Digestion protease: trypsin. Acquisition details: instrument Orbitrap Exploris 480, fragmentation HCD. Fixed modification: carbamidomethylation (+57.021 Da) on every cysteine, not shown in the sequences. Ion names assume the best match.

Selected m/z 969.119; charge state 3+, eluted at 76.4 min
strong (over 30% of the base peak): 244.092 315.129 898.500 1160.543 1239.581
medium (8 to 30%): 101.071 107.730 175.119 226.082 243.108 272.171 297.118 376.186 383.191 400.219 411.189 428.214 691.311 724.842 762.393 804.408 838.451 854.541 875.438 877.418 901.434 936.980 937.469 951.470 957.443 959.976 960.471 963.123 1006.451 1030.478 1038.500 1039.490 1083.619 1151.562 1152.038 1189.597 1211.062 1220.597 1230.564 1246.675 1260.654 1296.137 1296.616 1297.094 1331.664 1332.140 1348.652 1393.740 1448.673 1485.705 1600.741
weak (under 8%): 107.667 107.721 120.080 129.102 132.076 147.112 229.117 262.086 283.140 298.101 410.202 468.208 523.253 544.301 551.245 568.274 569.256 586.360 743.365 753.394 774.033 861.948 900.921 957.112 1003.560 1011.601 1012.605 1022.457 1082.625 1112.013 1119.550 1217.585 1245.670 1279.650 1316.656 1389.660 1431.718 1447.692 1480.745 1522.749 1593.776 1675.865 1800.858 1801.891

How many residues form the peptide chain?
Its length is 25 residues.

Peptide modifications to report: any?
Negative.

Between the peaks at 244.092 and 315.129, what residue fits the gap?
They sit 71.037 apart, and that matches alanine (A) (residue mass 71.037).

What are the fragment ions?
y1 at 175.119, y6 at 762.393, y7 at 877.418, y8 at 1006.451, y9 at 1119.550, y10 at 1220.597, y11 at 1348.652, y12 at 1485.705, y12(2+) at 743.365, y13 at 1600.741, y15 at 1800.858, y15(2+) at 900.921, y17(2+) at 1030.478, y18(2+) at 1112.013, y19(2+) at 1160.543, y20(2+) at 1211.062, y21(2+) at 1239.581, b2 at 244.092, b3 at 315.129, b4 at 428.214, y19-17(2+) at 1152.038, y21-18(2+) at 1230.564, b2-18 at 226.082, b3-18 at 297.118, b3-17 at 298.101, b4-18 at 410.202, b4-17 at 411.189, b5-17 at 468.208, b6-18 at 568.274, b6-17 at 569.256, a1 at 101.071, a4 at 400.219, parent-18(3+) at 963.123

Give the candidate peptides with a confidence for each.
QDAIGTPYCVTVDHQTLEDNCVTLR [0.99]

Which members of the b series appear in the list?
b2, b3 and b4.